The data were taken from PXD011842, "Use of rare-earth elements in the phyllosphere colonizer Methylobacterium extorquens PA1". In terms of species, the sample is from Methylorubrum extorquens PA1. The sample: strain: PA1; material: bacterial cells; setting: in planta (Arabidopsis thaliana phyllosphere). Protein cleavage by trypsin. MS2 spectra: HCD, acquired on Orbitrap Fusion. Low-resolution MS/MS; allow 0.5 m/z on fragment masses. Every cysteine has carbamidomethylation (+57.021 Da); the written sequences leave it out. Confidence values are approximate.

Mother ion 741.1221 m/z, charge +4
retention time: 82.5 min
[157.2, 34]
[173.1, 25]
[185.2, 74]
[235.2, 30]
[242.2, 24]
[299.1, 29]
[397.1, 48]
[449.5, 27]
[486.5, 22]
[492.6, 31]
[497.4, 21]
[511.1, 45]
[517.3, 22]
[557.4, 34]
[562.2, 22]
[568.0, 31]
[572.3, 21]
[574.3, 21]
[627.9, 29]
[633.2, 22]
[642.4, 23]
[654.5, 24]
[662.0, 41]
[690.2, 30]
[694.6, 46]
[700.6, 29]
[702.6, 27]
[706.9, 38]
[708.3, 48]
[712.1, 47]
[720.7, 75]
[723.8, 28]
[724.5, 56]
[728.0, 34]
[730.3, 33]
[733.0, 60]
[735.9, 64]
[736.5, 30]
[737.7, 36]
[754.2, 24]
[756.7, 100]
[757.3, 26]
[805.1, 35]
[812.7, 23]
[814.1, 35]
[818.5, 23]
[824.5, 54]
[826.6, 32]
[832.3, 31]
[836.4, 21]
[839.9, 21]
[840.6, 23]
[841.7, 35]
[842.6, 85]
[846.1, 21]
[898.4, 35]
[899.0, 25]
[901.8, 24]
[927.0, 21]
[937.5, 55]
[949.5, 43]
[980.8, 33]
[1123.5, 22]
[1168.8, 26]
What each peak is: 397.1 y3 | 557.4 y4 | 694.6 y5 | 937.5 y7 | 1123.5 y8 | 562.2 y8++ | 627.9 y9++ | 706.9 y11++ | 812.7 y13++ | 841.7 y14++ | 642.4 y16+++ | 1168.8 y20++ | 185.2 b2 | 497.4 b5 | 824.5 b8 | 157.2 a2
Call: ALVGREPTLTELGIVSAMWNEHCSYK
Estimated confidence: high, 99%
Elemental formula: C130H205N35O40S2; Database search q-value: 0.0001; Stretches of unproven order: A1-L2, V3-R5, P7-T8, L9-T10, E11-L12, I14-V15, S16-A17, N20-E21, S24-K26